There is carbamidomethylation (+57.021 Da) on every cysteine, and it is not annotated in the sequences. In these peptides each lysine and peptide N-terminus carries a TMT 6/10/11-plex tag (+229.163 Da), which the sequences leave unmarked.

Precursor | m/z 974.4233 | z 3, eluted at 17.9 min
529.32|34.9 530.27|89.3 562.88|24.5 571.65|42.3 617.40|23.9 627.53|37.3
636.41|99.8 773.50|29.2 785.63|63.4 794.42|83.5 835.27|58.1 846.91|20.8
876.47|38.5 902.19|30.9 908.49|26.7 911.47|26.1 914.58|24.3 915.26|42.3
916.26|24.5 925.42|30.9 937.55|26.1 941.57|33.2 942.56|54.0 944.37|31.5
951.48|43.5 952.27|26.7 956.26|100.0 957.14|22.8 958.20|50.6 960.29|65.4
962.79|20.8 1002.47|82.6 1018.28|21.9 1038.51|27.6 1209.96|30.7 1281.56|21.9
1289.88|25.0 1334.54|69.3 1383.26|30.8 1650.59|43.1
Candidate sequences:
1) LCNGVNDCGDNSDESPQQNCRPR (90%)
Modifications: only the fixed ones
Molecular formula: C109[13C]4H182N39[15N]O45S3
Calculated monoisotopic mass: 2920.2449 Da
Precursor mass error: +1.1 ppm
Explained intensity: 44%
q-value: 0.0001
Source protein: Low-density lipoprotein receptor-related protein 4 (LRP4, O75096)
Labelled peaks: 958.20: y7, 636.41: y10^2+, 794.42: y13^2+, 530.27: y13^3+, 960.29: y16^2+, 1018.28: y17^2+, 1209.96: y21^2+, 1289.88: y22^2+, 617.40: b3, 773.50: b5, 1002.47: b7, 1334.54: b10, 1650.59: b13, 1038.51: y8-NH3

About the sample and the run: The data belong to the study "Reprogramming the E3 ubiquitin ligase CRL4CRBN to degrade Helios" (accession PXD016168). The biological source of the sample is Homo sapiens. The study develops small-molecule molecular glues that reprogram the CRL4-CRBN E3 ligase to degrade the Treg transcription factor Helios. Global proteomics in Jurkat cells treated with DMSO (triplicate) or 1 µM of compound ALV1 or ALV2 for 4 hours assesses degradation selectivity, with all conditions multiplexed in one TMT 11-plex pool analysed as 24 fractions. Sample conditions: run type: fraction series; strain: Jurkat; material: cells; health: T-cell acute lymphoblastic leukemia cell line; time: 4 hours; tmt channels: vehicle (DMSO) x3, ALV1 1 µM, ALV2 1 µM; fraction: 6. Peptides were generated by digestion with trypsin. Fragmentation by CID; spectra measured on Orbitrap Fusion Lumos. Fragments were measured at unit resolution, so match them within 0.5 m/z.